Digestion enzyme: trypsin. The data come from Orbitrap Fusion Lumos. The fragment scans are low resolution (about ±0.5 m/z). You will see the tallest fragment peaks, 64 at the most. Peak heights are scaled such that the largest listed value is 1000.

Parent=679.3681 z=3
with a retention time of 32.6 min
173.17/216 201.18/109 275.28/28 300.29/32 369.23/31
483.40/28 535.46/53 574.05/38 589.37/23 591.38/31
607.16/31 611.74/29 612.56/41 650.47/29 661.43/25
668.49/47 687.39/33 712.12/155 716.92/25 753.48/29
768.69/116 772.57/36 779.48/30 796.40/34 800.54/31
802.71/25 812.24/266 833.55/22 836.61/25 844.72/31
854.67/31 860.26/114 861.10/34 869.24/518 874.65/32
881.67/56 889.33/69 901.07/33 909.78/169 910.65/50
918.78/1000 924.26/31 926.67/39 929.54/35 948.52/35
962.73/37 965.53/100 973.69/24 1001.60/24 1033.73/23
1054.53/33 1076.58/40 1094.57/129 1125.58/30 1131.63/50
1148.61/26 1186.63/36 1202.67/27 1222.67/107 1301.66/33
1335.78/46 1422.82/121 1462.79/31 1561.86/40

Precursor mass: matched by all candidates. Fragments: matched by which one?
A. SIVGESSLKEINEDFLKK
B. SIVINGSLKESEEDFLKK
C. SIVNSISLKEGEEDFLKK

Option C: SIVNSISLKEGEEDFLKK. b and y ions with a match: 10 for A, 10 for B and 20 for C.

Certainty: 99%
Matched peaks: [(275.28, "y2+"), (535.46, "y4+"), (650.47, "y5+"), (779.48, "y6+"), (965.53, "y8+"), (1094.57, "y9+"), (1222.67, "y10+"), (1335.78, "y11+"), (668.49, "y11++"), (1422.82, "y12+"), (712.12, "y12++"), (768.69, "y13++"), (812.24, "y14++"), (869.24, "y15++"), (918.78, "y16++"), (201.18, "b2+"), (300.29, "b3+"), (881.67, "b16++"), (948.52, "y8-NH3+"), (1076.58, "y9-H2O+"), (860.26, "y15-H2O++"), (909.78, "y16-H2O++"), (173.17, "a2+")]